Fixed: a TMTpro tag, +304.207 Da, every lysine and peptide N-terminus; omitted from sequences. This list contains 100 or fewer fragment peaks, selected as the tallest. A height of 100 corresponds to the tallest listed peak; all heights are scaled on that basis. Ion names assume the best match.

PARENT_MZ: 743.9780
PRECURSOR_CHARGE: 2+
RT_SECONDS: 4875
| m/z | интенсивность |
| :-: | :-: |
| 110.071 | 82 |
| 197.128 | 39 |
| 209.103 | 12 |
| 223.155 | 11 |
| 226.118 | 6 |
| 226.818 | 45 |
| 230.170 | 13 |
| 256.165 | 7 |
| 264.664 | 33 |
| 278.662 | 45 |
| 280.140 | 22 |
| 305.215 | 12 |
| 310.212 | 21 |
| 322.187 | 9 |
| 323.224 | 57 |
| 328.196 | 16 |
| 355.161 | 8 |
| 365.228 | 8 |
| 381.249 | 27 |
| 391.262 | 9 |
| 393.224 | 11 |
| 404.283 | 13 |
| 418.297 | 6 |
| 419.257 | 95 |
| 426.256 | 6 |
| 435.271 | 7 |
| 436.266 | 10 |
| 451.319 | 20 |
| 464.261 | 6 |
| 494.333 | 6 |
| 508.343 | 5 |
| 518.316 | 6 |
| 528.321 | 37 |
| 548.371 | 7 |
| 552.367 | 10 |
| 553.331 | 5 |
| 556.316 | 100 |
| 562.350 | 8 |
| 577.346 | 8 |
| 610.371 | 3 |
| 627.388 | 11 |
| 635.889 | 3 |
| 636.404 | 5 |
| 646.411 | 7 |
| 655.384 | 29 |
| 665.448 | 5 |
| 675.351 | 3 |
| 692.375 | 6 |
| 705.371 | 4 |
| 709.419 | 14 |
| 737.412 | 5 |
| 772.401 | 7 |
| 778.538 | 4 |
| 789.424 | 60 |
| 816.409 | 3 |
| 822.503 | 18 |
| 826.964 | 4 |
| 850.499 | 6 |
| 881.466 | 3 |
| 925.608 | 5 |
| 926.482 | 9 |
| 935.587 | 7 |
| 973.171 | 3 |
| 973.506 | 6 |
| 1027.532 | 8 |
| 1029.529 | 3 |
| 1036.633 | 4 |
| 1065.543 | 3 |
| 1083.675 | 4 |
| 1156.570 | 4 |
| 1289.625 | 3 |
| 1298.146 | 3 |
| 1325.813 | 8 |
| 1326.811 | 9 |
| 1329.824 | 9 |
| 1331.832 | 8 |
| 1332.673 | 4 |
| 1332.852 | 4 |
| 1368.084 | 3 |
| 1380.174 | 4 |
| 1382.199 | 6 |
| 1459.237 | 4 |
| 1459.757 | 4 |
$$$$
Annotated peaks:
- y1, 451.319
- y2, 552.367
- y3, 665.448
- y4, 778.538
- y5, 925.608
- y7, 1083.675
- b1, 404.283
- b3, 562.350
- b4, 709.419
- b5, 822.503
- b6, 935.587
- b7, 1036.633
- cleaved tag, 305.215
Proposed sequence: VSAFLITK
Match probability: 0.90
Calculated monoisotopic mass: 1485.9416 Da
Explained intensity: 11%
Backbone bonds with an ion: 6 of 7
Source protein: CBS domain-containing protein (Bd3203, Q6MIF6)
Protein positions: 95-102
Protein's organism: Bdellovibrio bacteriovorus
Neutral mass: 1485.941 Da
Stretches of unproven order: S2-A3

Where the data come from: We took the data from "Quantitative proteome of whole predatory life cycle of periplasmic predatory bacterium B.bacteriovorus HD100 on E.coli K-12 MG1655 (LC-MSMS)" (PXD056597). The sample derives from Bdellovibrio bacteriovorus HD100. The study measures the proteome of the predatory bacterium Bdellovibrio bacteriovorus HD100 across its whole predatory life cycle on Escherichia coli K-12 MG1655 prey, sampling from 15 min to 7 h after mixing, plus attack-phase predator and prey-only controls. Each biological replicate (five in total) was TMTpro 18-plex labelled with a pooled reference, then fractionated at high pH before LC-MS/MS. Sample details: strain: HD100 and K-12 MG1655; material: cell pellet; genotype: wild type; medium: Ca/HEPES buffer. Enzyme: trypsin. What were the spectra measured on? Orbitrap Fusion Lumos.